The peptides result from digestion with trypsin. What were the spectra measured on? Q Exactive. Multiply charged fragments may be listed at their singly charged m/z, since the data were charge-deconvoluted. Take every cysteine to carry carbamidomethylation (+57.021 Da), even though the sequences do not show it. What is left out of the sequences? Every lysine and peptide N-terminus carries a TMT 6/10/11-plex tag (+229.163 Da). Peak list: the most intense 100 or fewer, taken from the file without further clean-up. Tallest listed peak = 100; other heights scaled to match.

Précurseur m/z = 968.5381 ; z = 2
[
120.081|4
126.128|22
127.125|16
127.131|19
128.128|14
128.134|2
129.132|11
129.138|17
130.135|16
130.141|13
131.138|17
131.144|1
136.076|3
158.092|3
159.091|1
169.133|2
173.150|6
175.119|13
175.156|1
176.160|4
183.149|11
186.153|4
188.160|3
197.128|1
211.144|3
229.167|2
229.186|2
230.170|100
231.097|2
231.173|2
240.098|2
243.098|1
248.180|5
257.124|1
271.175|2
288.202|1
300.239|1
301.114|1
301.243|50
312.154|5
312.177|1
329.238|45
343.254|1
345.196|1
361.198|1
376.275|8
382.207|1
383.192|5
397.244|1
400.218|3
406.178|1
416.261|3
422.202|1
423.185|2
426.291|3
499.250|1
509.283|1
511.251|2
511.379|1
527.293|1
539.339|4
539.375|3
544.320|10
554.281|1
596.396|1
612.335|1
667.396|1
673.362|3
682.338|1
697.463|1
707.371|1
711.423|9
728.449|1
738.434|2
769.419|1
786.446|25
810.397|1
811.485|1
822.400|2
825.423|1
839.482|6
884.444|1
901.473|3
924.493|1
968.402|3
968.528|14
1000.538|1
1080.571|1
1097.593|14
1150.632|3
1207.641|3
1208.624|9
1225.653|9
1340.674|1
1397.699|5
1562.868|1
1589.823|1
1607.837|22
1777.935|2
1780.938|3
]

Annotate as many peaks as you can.
ion	m/z
y1 +R	175.119
y2 +I	288.202
y3 +Q	416.261
y7	901.473
y8 +V	1000.538
y9 +P	1097.593
y10 +Q	1225.653
y11 +D	1340.674
y12 +G	1397.699
b1 +I	343.254
b3 +PV	539.375
b4 +G	596.396
b5 +D	711.423
b6 +Q	839.482
y1-NH3	158.092
y2-NH3	271.175
y4-H2O	527.293
y6-H2O	769.419
y7-NH3	884.444
y9-NH3	1080.571
y10-H2O	1207.641
y10-NH3	1208.624
a3	511.379
a6	811.485
whole tag	230.170
reporter	126.128
reporter	127.125
reporter	127.131
reporter	128.128
reporter	128.134
reporter	129.132
reporter	129.138
reporter	130.135
reporter	130.141
reporter	131.138
reporter	131.144
whole tag 13C	231.173

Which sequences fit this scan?
#1 IPVGDQPVNIEEQIR: very high